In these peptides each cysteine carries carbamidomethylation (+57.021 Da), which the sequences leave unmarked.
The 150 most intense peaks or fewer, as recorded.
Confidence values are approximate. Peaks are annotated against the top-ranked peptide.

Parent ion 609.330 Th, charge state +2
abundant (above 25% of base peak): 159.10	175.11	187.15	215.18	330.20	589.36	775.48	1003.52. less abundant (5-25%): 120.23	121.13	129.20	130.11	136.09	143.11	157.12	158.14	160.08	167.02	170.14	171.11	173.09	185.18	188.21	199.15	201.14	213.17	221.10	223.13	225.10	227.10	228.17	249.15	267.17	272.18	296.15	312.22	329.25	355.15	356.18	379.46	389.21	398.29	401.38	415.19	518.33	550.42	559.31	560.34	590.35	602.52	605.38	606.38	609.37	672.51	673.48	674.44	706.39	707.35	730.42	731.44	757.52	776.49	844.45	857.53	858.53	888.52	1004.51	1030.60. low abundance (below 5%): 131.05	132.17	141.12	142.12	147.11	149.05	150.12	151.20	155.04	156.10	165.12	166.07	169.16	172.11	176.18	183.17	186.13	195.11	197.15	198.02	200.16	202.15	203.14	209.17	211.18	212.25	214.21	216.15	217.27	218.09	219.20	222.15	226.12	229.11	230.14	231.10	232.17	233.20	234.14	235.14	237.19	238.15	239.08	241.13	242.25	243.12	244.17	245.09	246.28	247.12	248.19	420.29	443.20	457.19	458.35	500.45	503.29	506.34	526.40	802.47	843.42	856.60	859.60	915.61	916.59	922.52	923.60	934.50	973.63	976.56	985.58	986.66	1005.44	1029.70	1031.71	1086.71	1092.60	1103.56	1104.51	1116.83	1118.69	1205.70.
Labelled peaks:
- y1 +R, 175.11
- y3 +TL, 389.21
- y4 +E, 518.33
- y5 +A, 589.36
- y6 +W, 775.48
- y7 +I, 888.52
- y8 +D, 1003.52
- b2 +TL, 215.18
- b3 +D, 330.20
- b4 +I, 443.20
- y1-H2O, 157.12
- y1-NH3, 158.14
- y8-H2O, 985.58
- b2-H2O, 197.15
- b3-H2O, 312.22
- a2, 187.15
- a4, 415.19
- imm W, 159.10
- y5 isotope, 590.35
- y6 isotope, 776.49
- y8-H2O isotope, 986.66
- y8 isotope, 1004.51
Shortlist:
1) TLDIWAETLR | confident
Molecular formula: C55H88N14O17
Explained intensity: 45%
Measured neutral mass: 1216.645 Da

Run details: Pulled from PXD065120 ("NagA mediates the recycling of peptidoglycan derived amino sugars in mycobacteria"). Derived from Mycolicibacterium smegmatis. Sample details: material: whole cells; medium: Middlebrook 7H9; time: mid-exponential phase (OD600 0.8); genotype: wild type. The enzyme used for digestion was trypsin. Mass spectrometer: Orbitrap Fusion. Fragment m/z values are accurate only to about 0.5.